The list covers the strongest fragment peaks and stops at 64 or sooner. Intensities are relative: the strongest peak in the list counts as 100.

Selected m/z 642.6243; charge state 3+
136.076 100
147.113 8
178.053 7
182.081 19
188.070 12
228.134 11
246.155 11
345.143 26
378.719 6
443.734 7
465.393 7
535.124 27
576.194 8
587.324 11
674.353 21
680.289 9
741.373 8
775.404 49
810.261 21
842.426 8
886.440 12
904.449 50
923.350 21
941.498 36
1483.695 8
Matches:
  M(+15.99)SPDM(+15.99)TDLVETSNNIAR: 90%
Modified residues: oxidation on M1 and oxidation on M5
Molecular formula: C76H128N22O32S2
Theoretical neutral mass: 1924.8506 Da
Error: +0.2 ppm
Intensity explained: 41%
Protein match: Cytosol non-specific dipeptidase (Fjoh_2400, A5FH86)
Location: 335-351
Organism: Flavobacterium johnsoniae
Neutral mass: 1924.851 Da
Order not fixed by the main ion series: M1-D7, N13-I15, A16-R17
Fragment assignments:
246.155,y2
576.194,internal-PDM(+15.99)TD
587.324,y5
674.353,y6
775.404,y7
810.261,b7
886.440,y8-H2O
904.449,y8
923.350,b8

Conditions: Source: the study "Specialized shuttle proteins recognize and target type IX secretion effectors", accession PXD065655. Sample from Flavobacterium johnsoniae. Conditions of this sample: strain: CJ1827 (streptomycin-resistant derivative of ATCC 17061); material: cell lysate; medium: Casitone Yeast Extract (CYE); extract: anti-GFP co-immunoprecipitation after DSSO cross-linking. Protease used: trypsin. The mass spectrometer used for acquisition was Q Exactive Plus. Where isotope peaks gave a fragment's charge, it was converted to its singly charged m/z.